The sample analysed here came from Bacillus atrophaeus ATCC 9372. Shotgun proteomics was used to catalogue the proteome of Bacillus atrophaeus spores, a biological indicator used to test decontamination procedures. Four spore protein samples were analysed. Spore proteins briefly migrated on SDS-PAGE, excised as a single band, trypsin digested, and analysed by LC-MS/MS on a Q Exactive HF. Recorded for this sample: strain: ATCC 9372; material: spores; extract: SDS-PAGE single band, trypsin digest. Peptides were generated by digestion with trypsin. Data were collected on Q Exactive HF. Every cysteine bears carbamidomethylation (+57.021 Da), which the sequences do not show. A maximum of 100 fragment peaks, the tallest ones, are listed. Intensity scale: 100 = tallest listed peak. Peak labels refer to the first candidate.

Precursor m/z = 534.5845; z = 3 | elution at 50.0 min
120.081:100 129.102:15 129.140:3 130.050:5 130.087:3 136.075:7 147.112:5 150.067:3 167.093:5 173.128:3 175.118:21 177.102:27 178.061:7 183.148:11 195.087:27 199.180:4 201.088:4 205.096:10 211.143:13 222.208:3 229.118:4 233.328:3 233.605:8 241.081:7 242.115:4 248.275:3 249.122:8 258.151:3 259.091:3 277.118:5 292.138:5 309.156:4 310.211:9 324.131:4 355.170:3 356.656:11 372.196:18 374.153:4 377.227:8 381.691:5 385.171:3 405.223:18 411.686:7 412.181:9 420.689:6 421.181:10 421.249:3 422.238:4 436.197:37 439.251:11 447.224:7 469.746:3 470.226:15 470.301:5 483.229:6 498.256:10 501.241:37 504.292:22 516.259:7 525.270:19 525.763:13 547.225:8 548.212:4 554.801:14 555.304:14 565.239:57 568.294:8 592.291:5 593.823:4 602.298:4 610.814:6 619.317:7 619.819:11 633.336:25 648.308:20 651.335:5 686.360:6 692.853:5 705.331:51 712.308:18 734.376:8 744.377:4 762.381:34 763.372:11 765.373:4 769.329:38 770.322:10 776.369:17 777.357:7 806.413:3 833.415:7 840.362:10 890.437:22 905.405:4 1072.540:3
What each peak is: 175.118 (y1 +R), 436.197 (y3 +NM(+15.99)), 565.239 (y4 +E), 712.308 (y5 +F), 356.656 (y5²⁺), 769.329 (y6 +G), 385.171 (y6²⁺), 840.362 (y7 +A), 420.689 (y7²⁺), 195.087 (b2 +GH), 292.138 (b3 +P), 405.223 (b4 +I), 504.292 (b5 +V), 633.336 (b6 +E), 762.381 (b7 +E), 381.691 (b7²⁺), 833.415 (b8 +A), 890.437 (b9 +G), 372.196 (y3-CH4SO), 501.241 (y4-CH4SO), 547.225 (y4-H2O), 548.212 (y4-NH3), 648.308 (y5-CH4SO), 705.331 (y6-CH4SO), 776.369 (y7-CH4SO), 411.686 (y7-H2O²⁺), 905.405 (y8-CH4SO), 167.093 (a2), 377.227 (a4), 177.102 (internal-GF-CO), 183.148 (internal-PI-CO), 201.088 (internal-EA), 205.096 (internal-GF), 211.143 (internal-PI), 229.118 (internal-VE), 241.081 (internal-EE-H2O), 249.122 (internal-FE-CO), 259.091 (internal-EE), 277.118 (internal-FE), 310.211 (internal-PIV), 439.251 (internal-PIVE), 568.294 (internal-PIVEE), 120.081 (F immonium)
Peptide: GHPIVEEAGFENM(+15.99)R
ID confidence: confident
Chemical formula: C68H104N20O23S | Cleavages seen: 11 of 13 | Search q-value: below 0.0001 | Protein: NAD-disulfide oxidoreductase (BATR1942_13880, A0ABM5M0M1) | Species: Bacillus atrophaeus